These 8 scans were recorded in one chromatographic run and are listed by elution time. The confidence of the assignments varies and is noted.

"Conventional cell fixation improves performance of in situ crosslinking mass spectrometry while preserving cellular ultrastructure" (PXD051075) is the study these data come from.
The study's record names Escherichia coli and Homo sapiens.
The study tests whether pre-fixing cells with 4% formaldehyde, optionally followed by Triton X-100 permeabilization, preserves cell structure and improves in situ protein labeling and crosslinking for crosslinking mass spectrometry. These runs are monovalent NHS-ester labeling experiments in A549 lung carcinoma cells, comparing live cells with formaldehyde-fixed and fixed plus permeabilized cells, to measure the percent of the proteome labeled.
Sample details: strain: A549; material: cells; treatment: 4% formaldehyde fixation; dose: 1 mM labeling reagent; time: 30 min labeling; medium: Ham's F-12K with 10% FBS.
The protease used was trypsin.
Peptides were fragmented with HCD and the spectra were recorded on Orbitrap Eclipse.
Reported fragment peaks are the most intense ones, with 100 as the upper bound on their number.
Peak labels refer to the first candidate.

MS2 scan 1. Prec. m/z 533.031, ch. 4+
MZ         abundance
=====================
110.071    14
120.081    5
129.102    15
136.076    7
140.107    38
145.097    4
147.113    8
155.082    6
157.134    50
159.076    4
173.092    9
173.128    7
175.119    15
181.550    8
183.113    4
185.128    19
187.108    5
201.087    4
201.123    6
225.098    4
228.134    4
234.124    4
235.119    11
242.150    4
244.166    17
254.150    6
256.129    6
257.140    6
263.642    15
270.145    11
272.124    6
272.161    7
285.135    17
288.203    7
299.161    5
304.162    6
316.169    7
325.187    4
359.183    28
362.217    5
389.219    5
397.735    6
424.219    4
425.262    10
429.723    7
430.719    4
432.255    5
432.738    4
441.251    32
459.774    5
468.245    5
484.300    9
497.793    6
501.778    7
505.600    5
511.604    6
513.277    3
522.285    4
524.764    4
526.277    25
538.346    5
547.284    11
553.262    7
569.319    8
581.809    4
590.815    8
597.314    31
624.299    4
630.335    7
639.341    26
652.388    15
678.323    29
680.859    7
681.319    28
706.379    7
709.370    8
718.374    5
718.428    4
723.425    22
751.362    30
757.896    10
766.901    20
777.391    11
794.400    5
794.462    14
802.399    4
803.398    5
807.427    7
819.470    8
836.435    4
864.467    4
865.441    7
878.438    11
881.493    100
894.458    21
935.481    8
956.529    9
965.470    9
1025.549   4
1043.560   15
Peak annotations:
y1 +R: 175.119
y5: 718.428
y6 +T: 819.470
y7 +H: 956.529
y8 +S: 1043.560
y8²⁺: 522.285
y9²⁺ +H: 590.815
y10²⁺ +P: 639.341
y12²⁺ +GT: 718.374
y13²⁺ +P: 766.901
y13³⁺: 511.604
b2 +HF: 285.135
b4 +GK(prop): 526.277
b4²⁺: 263.642
b5 +A: 597.314
b5²⁺: 299.161
y8-H2O: 1025.549
y8-H2O²⁺: 513.277
y9-H2O²⁺: 581.809
y10-H2O²⁺: 630.335
y11-H2O²⁺: 680.859
y12-H2O²⁺: 709.370
y13-H2O²⁺: 757.896
a2: 257.140
a5: 569.319
internal PGT: 256.129
internal FGK(prop): 389.219
imm(H): 110.071
imm(F): 120.081
imm(Y): 136.076
Suggested sequence: HFGK(prop)APGTPHSHTK(prop)PYVR (0.90)
Observed mass: 2128.095 Da

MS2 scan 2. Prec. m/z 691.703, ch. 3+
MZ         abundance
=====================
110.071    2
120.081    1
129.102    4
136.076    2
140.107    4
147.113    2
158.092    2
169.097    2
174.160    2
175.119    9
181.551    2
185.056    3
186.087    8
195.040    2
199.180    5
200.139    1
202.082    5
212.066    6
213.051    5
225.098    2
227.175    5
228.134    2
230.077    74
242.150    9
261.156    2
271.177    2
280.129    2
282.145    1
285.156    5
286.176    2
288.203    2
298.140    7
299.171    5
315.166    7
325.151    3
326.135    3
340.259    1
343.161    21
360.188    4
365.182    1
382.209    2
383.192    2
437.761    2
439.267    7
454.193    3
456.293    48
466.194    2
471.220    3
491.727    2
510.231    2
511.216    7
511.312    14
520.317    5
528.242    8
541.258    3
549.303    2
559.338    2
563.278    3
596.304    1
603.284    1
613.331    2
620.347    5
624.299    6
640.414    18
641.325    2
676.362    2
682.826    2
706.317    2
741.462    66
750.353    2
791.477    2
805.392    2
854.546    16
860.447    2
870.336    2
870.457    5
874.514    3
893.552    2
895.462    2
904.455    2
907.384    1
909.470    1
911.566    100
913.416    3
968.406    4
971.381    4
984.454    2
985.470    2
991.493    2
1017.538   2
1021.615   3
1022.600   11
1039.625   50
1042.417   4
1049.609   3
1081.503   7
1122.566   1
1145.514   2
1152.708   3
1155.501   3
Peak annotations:
y1 +R: 175.119
y5: 603.284
y6 +F: 750.353
y7 +Y: 913.416
y8 +A: 984.454
y9 +P: 1081.503
y9²⁺: 541.258
b7: 791.477
y1-NH3: 158.092
b8-H2O: 874.514
b8-H2O²⁺: 437.761
imm(H): 110.071
imm(F): 120.081
imm(Y): 136.076
Suggested sequence: K(prop)VTHAVVTVPAYFNDAQR with an M+1 precursor (0.40)
Observed mass: 2072.087 Da (M+1 peak)

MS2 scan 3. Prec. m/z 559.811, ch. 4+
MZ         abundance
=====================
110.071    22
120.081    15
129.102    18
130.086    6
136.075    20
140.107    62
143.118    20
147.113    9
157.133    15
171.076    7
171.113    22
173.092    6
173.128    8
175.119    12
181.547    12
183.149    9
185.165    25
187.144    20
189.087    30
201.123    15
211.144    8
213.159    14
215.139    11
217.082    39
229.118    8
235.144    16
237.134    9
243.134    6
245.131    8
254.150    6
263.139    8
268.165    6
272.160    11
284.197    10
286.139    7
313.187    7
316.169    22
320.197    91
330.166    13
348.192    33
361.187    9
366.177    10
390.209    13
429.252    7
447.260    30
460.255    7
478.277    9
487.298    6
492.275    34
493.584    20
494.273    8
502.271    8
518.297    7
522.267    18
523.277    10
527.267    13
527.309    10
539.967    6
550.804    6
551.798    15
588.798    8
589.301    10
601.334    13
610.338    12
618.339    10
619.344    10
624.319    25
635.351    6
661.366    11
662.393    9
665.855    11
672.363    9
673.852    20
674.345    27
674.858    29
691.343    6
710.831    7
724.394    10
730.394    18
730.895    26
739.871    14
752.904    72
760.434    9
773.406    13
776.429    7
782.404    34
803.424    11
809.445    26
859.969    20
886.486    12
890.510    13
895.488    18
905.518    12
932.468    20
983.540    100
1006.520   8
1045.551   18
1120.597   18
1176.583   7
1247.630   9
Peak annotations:
y1 +R: 175.119
y3 +TN: 390.209
y4 +H: 527.267
y6 +VF: 773.406
y7 +L: 886.486
y8 +P: 983.540
y8²⁺: 492.275
y9 +H: 1120.597
y10²⁺ +V: 610.338
y11²⁺ +E: 674.858
y12²⁺ +V: 724.394
y13²⁺ +G: 752.904
y13³⁺: 502.271
y14²⁺ +L: 809.445
y14³⁺: 539.967
y15²⁺ +T: 859.969
y16²⁺ +A: 895.488
b2 +K(prop)Y: 348.192
b3 +V: 447.260
b4 +A: 518.297
b5 +T: 619.344
y9-H2O²⁺: 551.798
y11-H2O²⁺: 665.855
b3-H2O: 429.252
b5-H2O: 601.334
b11-H2O²⁺: 618.339
a1: 157.133
a2: 320.197
internal VA-CO: 143.118
internal VA: 171.113
internal AT: 173.092
internal PL-CO: 183.149
internal LV-CO: 185.165
internal TL-CO: 187.144
internal VE-CO: 201.123
internal PL: 211.144
internal LV: 213.159
internal TL: 215.139
internal VE: 229.118
internal YV-CO: 235.144
internal VH: 237.134
internal VAT-H2O: 254.150
internal YV: 263.139
internal VAT: 272.160
internal GVE: 286.139
internal EVH: 366.177
imm(H): 110.071
imm(F): 120.081
imm(Y): 136.075
Suggested sequence: K(prop)YVATLGVEVHPLVFHTNR (0.85)
Observed mass: 2235.215 Da

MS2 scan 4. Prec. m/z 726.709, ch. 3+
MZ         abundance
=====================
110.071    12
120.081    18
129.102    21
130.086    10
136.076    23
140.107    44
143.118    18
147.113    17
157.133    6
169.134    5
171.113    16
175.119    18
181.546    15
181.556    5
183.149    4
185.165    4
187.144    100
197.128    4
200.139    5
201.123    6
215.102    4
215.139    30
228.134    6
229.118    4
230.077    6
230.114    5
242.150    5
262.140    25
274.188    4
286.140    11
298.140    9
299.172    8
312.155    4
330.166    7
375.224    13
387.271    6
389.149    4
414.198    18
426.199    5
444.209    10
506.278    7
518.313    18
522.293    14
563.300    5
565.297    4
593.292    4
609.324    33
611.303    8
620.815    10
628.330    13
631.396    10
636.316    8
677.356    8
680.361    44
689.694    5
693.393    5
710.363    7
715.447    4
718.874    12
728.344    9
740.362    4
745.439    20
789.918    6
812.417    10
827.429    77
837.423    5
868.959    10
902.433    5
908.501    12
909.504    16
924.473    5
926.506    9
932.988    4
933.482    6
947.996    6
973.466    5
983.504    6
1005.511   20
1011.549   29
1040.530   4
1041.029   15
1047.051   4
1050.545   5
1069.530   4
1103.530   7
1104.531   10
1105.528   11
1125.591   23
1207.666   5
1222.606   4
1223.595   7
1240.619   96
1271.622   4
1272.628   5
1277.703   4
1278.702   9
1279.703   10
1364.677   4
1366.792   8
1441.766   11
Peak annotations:
y1 +R: 175.119
y2 +V: 274.188
y3 +L: 387.271
y4 +M: 518.313
y5 +I: 631.396
y6 +N: 745.439
y7 +Y: 908.501
y10 +ANK(prop): 1277.703
b2 +VA: 171.113
b3 +D: 286.140
a2: 143.118
imm(H): 110.071
imm(Y): 136.076
Suggested sequence: VADMALHYANK(prop)YNIMLVR (0.40)
Observed mass: 2177.105 Da

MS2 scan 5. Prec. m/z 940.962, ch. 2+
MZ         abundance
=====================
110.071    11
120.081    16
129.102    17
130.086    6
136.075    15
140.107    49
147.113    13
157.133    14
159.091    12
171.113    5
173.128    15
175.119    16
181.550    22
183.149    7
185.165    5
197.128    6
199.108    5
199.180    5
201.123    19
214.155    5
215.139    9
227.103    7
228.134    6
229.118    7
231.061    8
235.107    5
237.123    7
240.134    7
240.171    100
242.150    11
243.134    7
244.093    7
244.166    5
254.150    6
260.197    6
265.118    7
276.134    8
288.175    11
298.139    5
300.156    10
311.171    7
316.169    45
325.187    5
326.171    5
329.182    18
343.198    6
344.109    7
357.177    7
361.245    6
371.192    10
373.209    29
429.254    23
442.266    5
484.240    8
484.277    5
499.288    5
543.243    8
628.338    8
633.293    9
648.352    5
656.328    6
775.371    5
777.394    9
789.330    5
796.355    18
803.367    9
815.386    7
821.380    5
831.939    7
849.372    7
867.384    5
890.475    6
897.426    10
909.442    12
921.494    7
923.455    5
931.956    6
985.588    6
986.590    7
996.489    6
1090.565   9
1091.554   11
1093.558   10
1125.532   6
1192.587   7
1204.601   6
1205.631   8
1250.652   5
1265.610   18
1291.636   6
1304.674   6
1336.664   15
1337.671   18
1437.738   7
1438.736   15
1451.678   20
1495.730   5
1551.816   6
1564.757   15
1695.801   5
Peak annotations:
y1 +K: 147.113
y3 +PE: 373.209
y5 +ME: 633.293
y6 +Y: 796.355
y7 +I: 909.442
y9 +AL: 1093.558
y11 +GD: 1265.610
y13 +DA: 1451.678
y14 +I: 1564.757
y15 +M: 1695.801
b2 +K(prop)M: 316.169
b3 +I: 429.254
y1-H2O: 129.102
y1-NH3: 130.086
y4-H2O: 484.240
a1: 157.133
a2: 288.175
prec-NH3²⁺: 931.956
internal DAG: 244.093
internal IDA: 300.156
internal IDAG: 357.177
imm(Y): 136.075
Suggested sequence: K(prop)MIDAGDALIYMEPEK with an M+1 precursor (0.75)
Observed mass: 1879.909 Da (M+1 peak)

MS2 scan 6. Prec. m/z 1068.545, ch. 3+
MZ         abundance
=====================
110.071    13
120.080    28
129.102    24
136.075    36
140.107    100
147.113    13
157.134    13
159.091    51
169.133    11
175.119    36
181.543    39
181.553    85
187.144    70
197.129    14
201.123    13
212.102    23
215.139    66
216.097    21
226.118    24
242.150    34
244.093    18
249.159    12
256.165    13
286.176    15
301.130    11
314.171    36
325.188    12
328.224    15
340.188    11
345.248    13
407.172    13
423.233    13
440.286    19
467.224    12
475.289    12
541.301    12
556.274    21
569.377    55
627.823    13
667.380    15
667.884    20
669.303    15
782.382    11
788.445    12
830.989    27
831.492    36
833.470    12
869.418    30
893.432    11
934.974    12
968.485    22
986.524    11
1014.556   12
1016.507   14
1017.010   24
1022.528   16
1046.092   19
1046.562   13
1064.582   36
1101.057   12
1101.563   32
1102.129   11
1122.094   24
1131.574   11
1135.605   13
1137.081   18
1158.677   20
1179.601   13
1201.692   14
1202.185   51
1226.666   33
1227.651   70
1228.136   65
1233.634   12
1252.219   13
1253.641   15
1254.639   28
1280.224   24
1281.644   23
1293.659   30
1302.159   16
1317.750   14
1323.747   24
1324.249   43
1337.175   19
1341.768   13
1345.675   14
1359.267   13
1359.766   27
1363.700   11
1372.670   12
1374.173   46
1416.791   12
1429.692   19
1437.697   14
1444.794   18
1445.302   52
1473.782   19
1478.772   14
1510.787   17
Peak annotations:
y1 +R: 175.119
y5: 669.303
y6 +I: 782.382
y7 +S: 869.418
y8 +V: 968.485
y10 +EK(prop): 1281.644
y12 +TK: 1510.787
y18²⁺: 1101.057
y25²⁺: 1437.697
b2 +TL: 215.139
b3 +L: 328.224
b2-H2O: 197.129
b19-H2O²⁺: 1016.507
a2: 187.144
imm(Y): 136.075
b19-H2O²⁺ iso1: 1017.010
y18²⁺ iso1: 1101.563
Suggested sequence: TLLQGSGC(cam)LAGIYLEDTKEK(prop)VSIYEAMR with an M+2 precursor (0.35)
Observed mass: 3202.613 Da (M+2 peak)

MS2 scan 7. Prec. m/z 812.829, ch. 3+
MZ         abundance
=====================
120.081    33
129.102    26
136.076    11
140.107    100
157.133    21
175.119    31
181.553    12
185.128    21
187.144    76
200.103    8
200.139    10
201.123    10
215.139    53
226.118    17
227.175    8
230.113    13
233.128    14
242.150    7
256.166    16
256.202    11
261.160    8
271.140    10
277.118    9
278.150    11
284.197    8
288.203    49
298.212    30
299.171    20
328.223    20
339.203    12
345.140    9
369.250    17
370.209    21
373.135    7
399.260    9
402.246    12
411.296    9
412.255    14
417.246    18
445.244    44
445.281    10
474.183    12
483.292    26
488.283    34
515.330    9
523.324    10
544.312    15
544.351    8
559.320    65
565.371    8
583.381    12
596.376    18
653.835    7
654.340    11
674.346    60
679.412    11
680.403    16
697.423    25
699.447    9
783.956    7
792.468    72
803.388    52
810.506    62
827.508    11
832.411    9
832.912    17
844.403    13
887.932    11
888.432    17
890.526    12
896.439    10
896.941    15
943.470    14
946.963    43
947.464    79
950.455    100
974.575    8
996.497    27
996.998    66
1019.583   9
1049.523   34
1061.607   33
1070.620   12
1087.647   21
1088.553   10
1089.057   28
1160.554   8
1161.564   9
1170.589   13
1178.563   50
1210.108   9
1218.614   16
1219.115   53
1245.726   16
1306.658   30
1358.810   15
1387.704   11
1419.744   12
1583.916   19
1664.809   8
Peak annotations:
y1 +R: 175.119
y3 +QV: 402.246
y4 +I: 515.330
y5 +K(prop): 699.447
y6 +Q: 827.508
y7 +F: 974.575
y8 +S: 1061.607
y9 +K(prop): 1245.726
y10 +L: 1358.810
y12 +PQ: 1583.916
y12²⁺: 792.468
y14²⁺ +PV: 890.526
b2 +AI: 185.128
b3 +I: 298.212
b4 +I: 411.296
y12-NH3²⁺: 783.956
a2: 157.133
imm(F): 120.081
Suggested sequence: AIIIFVPVPQLK(prop)SFQK(prop)IQVR (0.85)
Observed mass: 2435.465 Da

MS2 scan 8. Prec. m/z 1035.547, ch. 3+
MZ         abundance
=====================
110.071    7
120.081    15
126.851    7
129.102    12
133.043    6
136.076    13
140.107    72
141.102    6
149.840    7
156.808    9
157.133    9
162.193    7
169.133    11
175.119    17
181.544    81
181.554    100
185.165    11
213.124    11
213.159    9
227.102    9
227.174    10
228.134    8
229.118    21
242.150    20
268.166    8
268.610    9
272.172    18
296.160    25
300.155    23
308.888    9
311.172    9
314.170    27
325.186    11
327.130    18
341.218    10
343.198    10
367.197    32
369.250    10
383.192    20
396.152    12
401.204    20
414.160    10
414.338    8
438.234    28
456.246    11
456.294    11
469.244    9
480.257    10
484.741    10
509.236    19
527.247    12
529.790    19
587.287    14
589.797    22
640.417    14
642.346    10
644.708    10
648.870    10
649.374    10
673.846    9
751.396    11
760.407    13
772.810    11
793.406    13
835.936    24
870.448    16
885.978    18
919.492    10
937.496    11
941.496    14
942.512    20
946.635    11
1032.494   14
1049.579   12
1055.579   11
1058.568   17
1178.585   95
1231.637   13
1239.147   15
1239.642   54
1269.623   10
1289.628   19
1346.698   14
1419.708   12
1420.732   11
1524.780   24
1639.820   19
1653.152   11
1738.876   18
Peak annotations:
y6: 751.396
y10: 1178.585
y10²⁺: 589.797
y12 +IQ: 1419.708
b2 +DK(prop): 300.155
b3 +T: 401.204
b9²⁺: 480.257
b10 +V: 1058.568
b10²⁺: 529.790
y1-H2O: 129.102
y6-H2O²⁺: 367.197
y11-NH3: 1289.628
b3-H2O: 383.192
b8-H2O: 870.448
b9-H2O: 941.496
b26-H2O²⁺: 1420.732
internal VVD: 314.170
imm(C(cam)): 133.043
imm(Y): 136.076
Suggested sequence: DK(prop)TISSSLAVVDLIDAIQPGC(cam)INYDLVK with an M+1 precursor (0.40)
Observed mass: 3103.619 Da (M+1 peak)